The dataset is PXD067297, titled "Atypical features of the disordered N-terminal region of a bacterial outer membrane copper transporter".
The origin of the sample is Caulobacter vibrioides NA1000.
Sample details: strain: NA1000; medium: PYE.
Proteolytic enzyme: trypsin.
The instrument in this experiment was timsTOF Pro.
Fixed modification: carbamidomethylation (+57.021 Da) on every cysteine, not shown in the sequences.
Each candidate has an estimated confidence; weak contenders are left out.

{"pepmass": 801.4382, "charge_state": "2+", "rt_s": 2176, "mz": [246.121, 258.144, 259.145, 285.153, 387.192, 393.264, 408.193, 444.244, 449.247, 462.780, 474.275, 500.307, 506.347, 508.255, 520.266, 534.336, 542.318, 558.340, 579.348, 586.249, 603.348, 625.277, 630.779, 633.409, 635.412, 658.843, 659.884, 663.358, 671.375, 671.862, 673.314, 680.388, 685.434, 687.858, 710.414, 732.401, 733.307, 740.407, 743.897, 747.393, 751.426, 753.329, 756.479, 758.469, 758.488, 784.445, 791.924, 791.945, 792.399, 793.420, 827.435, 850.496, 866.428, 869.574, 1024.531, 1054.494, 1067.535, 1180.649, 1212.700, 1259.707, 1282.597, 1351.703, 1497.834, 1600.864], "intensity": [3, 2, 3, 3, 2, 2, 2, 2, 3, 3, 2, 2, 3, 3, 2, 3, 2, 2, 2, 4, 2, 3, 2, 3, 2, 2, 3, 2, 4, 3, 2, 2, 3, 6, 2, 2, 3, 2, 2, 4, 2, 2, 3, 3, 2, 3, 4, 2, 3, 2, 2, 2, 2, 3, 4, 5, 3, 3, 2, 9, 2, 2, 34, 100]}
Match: DAGVNEFLAKPITAR
Assignment confidence: 0.90
Calculated monoisotopic mass: 1600.8573 Da | Mass error: +2.8 ppm | Explained intensity: 11% | Bond coverage: 5 of 14 | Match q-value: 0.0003 | Protein's organism: Caulobacter vibrioides | Precursor neutral mass: 1600.862 Da
Peak labels: y6+ 685.434; y7+ +A 756.479; y8+ +L 869.574; y11+ +NEF 1259.707; b6+ 586.249; b7+ +F 733.307; y9-NH3++ 500.307; y12-NH3++ 671.375